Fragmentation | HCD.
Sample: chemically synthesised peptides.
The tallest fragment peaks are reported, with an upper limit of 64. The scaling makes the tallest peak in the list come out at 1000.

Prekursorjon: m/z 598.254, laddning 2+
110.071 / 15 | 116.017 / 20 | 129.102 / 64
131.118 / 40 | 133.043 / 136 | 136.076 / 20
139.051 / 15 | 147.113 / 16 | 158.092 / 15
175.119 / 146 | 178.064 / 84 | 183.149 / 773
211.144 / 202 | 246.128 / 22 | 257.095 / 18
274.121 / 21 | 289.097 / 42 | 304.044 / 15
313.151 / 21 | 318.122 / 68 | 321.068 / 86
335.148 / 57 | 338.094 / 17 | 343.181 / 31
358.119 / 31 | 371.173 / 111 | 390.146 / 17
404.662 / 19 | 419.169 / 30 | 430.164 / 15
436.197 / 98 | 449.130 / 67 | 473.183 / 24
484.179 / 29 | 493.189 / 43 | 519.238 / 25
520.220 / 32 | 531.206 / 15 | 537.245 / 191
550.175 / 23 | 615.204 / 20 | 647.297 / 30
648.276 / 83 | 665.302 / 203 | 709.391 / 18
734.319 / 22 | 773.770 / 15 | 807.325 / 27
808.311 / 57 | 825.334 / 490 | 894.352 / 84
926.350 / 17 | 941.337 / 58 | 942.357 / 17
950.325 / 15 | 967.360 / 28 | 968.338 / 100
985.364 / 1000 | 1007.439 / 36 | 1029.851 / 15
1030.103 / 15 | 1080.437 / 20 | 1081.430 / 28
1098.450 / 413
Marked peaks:
mz,ion
175.119,y1 +R
335.148,y2 +C[Carbamidomethyl]
436.197,y3 +T
537.245,y4 +T
665.302,y5 +Q
825.334,y6 +C[Carbamidomethyl]
985.364,y7 +C[Carbamidomethyl]
493.189,y7^2+
1098.450,y8 +L
211.144,b2 +PL
371.173,b3 +C[Carbamidomethyl]
531.206,b4 +C[Carbamidomethyl]
158.092,y1-NH3
318.122,y2-NH3
419.169,y3-NH3
519.238,y4-H2O
520.220,y4-NH3
647.297,y5-H2O
648.276,y5-NH3
807.325,y6-H2O
808.311,y6-NH3
967.360,y7-H2O
968.338,y7-NH3
484.179,y7-H2O^2+
1080.437,y8-H2O
1081.430,y8-NH3
183.149,a2
343.181,a3
246.128,internal-LC[Carbamidomethyl]-CO
274.121,internal-LC[Carbamidomethyl]
289.097,internal-C[Carbamidomethyl]Q
321.068,internal-C[Carbamidomethyl]C[Carbamidomethyl]
390.146,internal-C[Carbamidomethyl]QT
449.130,internal-C[Carbamidomethyl]C[Carbamidomethyl]Q
550.175,internal-C[Carbamidomethyl]C[Carbamidomethyl]QT
133.043,imm(C(cam))
Match: PLC[Carbamidomethyl]C[Carbamidomethyl]QTTC[Carbamidomethyl]R
How sure: high, 99%
Modifications: carbamidomethylation on C3, carbamidomethylation on C4 and carbamidomethylation on C8 | Calculated mass: 1194.4944 Da | Precursor neutral mass: 1194.493 Da